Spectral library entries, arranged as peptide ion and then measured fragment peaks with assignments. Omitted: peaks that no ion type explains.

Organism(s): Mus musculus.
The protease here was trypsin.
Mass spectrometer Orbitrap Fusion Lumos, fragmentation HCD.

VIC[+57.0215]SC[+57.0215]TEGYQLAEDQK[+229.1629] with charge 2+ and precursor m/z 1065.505
(133.043 41.1) [imm. C(cam)]
(136.075 5.8) [imm. Y]
(185.164 30.9) [a2]
(213.159 19.0) [b2]
(220.075 9.5) [C[+57.0215]S-CO internal]
(230.059 5.1) [C[+57.0215]S-H2O internal]
(230.170 45.1) [tag ion]
(244.074 4.6) [C[+57.0215]T-H2O internal]
(248.069 20.3) [C[+57.0215]S internal]
(262.085 5.2) [C[+57.0215]T internal]
(274.122 7.7) [IC[+57.0215] internal]
(288.119 4.8) [TEG internal]
(292.129 4.5) [YQ internal]
(349.150 3.9) [GYQ internal]
(373.117 5.2) [C[+57.0215]TE-H2O internal]
(373.190 17.2) [b3]
(376.275 42.1) [y1]
(390.090 15.7) [C[+57.0215]SC[+57.0215]-H2O internal]
(391.128 5.3) [C[+57.0215]TE internal]
(408.101 14.9) [C[+57.0215]SC[+57.0215] internal]
(486.324 5.5) [y2-H2O]
(487.307 14.3) [y2-NH3]
(504.334 100.0) [y2]
(509.147 4.3) [C[+57.0215]SC[+57.0215]T internal]
(602.332 3.8) [y3-NH3]
(619.361 42.4) [y3]
(730.393 6.4) [y4-H2O]
(748.403 44.5) [y4]
(801.429 3.6) [y5-H2O]
(819.440 67.7) [y5]
(932.524 51.6) [y6]
(1042.573 10.0) [y7-H2O]
(1043.561 23.3) [y7-NH3]
(1060.583 24.4) [y7]
(1061.587 25.4) [y7 iso1]
(1223.647 12.0) [y8]
(1224.650 14.1) [y8 iso1]
(1280.668 26.3) [y9]
(1409.709 10.8) [y10]
(1510.755 6.2) [y11]
(1670.792 4.4) [y12]
(1671.789 5.1) [y12 iso1]
Confidence: 99%

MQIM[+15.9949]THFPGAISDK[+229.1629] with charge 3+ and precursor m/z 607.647
(120.081 10.9) [imm. F]
(155.081 10.4) [PG internal]
(211.119 4.4) [TH-CO internal]
(226.118 18.3) [PGA internal]
(230.170 26.4) [tag ion]
(239.113 7.2) [TH internal]
(243.079 11.4) [b2-NH3]
(257.139 5.0) [HF-CO internal]
(260.106 22.7) [b2]
(261.127 3.1) [IM[+15.9949] internal]
(285.134 5.2) [HF internal]
(362.174 3.7) [IM[+15.9949]T internal]
(373.190 3.9) [b3]
(376.276 68.6) [y1]
(386.149 4.2) [M[+15.9949]TH internal]
(386.182 7.5) [THF internal]
(458.769 3.1) [y7++]
(491.302 25.0) [y2]
(499.233 6.1) [IM[+15.9949]TH internal]
(560.323 3.8) [y3-H2O]
(578.335 100.0) [y3]
(691.418 21.7) [y4]
(694.334 3.3) [b6-CH4SO]
(730.337 5.8) [a6]
(758.334 8.8) [b6]
(762.456 7.7) [y5]
(819.477 14.7) [y6]
(841.404 4.2) [b7-CH4SO]
(877.405 3.1) [a7]
(905.401 5.1) [b7]
(906.401 5.4) [b7 iso1]
(916.529 55.0) [y7]
(1063.598 7.9) [y8]
(1064.601 9.8) [y8 iso1]
Confidence: 95%

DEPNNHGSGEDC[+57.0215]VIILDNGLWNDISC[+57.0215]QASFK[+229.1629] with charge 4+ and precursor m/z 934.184
(120.081 15.0) [imm. F]
(133.043 12.0) [imm. C(cam)]
(159.092 18.5) [imm. W]
(201.123 8.2) [IS internal]
(217.082 8.1) [a2]
(230.170 34.4) [tag ion]
(248.070 9.4) [SC[+57.0215] internal]
(287.098 8.8) [DNG internal]
(289.096 9.4) [C[+57.0215]Q internal]
(343.161 7.2) [LDN internal]
(376.276 92.0) [y1]
(416.156 11.7) [WND internal]
(523.344 46.6) [y2]
(610.376 100.0) [y3]
(656.728 7.2) [b12++]
(681.414 63.8) [y4]
(706.263 12.8) [b13++]
(791.459 7.4) [y5-H2O]
(792.446 14.5) [y5-NH3]
(809.473 18.5) [y5]
(908.348 16.2) [b9]
(969.504 15.4) [y6]
(1037.391 10.8) [b10]
(1056.536 44.4) [y7]
(1152.421 15.2) [b11]
(1169.620 13.8) [y8]
(1284.646 19.1) [y9]
(1312.449 25.3) [b12]
(1383.519 7.4) [a13]
(1398.684 8.7) [y10]
(1411.519 32.3) [b13]
(1496.607 6.9) [a14]
(1507.578 7.0) [b14-NH3]
(1524.601 24.4) [b14]
(1584.770 7.8) [y11]
(1637.680 14.7) [b15]
Confidence: 99%

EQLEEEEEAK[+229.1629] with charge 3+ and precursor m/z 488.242
(215.139 4.3) [LE-CO internal]
(224.160 3.8) [y2++]
(230.170 21.4) [tag ion]
(231.098 6.8) [EE-CO internal]
(240.098 25.3) [b2-H2O]
(241.082 35.2) [b2-NH3]
(243.134 14.8) [LE internal]
(258.109 17.1) [b2]
(259.093 18.6) [EE internal]
(353.182 16.3) [b3-H2O]
(354.166 4.9) [b3-NH3]
(370.125 9.2) [EEE-H2O internal]
(371.193 6.1) [b3]
(372.177 7.0) [LEE internal]
(376.276 100.0) [y1]
(388.135 5.8) [EEE internal]
(447.313 87.3) [y2]
(482.225 6.2) [b4-H2O]
(483.209 2.8) [b4-NH3]
(500.236 4.4) [b4]
(501.220 2.3) [LEEE internal]
(558.345 15.2) [y3-H2O]
(576.356 34.3) [y3]
(611.267 2.5) [b5-H2O]
(629.278 2.9) [b5]
(687.388 5.3) [y4-H2O]
(705.398 8.8) [y4]
(758.321 2.1) [b6]
Confidence: 99%

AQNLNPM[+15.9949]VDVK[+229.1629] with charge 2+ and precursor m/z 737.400
(183.076 8.7) [b2-NH3]
(200.103 27.2) [b2]
(200.139 8.7) [NL-CO internal]
(228.134 9.7) [NL internal]
(230.170 8.6) [tag ion]
(243.109 5.6) [QN internal]
(245.095 10.7) [PM[+15.9949] internal]
(297.119 7.4) [b3-NH3]
(314.146 24.5) [b3]
(342.177 4.4) [NLN internal]
(344.164 2.7) [PM[+15.9949]V internal]
(356.193 2.8) [QNL internal]
(376.276 27.4) [y1]
(399.235 4.0) [a4]
(427.230 5.0) [b4]
(435.269 6.6) [y6-CH4SO++]
(459.191 4.1) [PM[+15.9949]VD internal]
(467.268 12.3) [y6++]
(475.344 44.4) [y2]
(524.246 3.1) [b5-NH3]
(590.371 31.5) [y3]
(689.439 28.6) [y4]
(772.477 11.4) [y5-CH4SO]
(836.474 4.9) [y5]
(869.529 100.0) [y6-CH4SO]
(915.517 2.0) [y6-H2O]
(933.527 28.2) [y6]
(983.571 16.8) [y7-CH4SO]
(1047.570 5.4) [y7]
(1096.656 3.1) [y8-CH4SO]
(1210.698 1.7) [y9-CH4SO]
Confidence: 99%

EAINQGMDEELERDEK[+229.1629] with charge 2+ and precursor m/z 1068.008
(173.092 18.7) [a2]
(183.076 16.0) [b2-H2O]
(201.087 41.5) [b2]
(228.134 8.8) [IN internal]
(230.170 78.4) [tag ion]
(243.108 12.9) [NQ internal]
(296.161 10.3) [b3-H2O]
(300.130 12.5) [NQG internal]
(314.171 9.1) [b3]
(376.275 41.0) [y1]
(487.308 13.1) [y2-H2O]
(505.318 65.2) [y2]
(620.345 25.9) [y3]
(629.827 10.9) [y8-H2O++]
(638.833 100.0) [y8++]
(759.420 17.5) [y4-NH3]
(776.446 22.4) [y4]
(790.375 24.6) [y11++]
(845.894 20.6) [y12-NH3++]
(888.462 9.6) [y5-NH3]
(902.914 19.4) [y13-NH3++]
(905.489 9.0) [y5]
(911.427 50.0) [y13++]
(967.969 35.2) [y14++]
(1001.546 10.3) [y6-NH3]
(1003.489 19.2) [y15++]
(1018.572 24.0) [y6]
(1059.005 72.1) [precursor-H2O++]
(1130.588 11.1) [y7-NH3]
(1147.617 21.5) [y7]
(1258.645 10.4) [y8-H2O]
(1276.657 35.0) [y8]
(1374.652 10.7) [y9-NH3]
(1391.686 28.1) [y9]
(1515.663 9.5) [b13]
(1522.727 17.0) [y10]
(1562.722 11.9) [y11-NH3]
(1579.747 73.7) [y11]
(1612.688 11.6) [b14-H2O]
(1630.704 35.9) [b14]
(1690.776 25.9) [y12-NH3]
(1759.741 18.0) [b15]
(1804.823 9.5) [y13-NH3]
(1821.845 25.1) [y13]
Confidence: 99%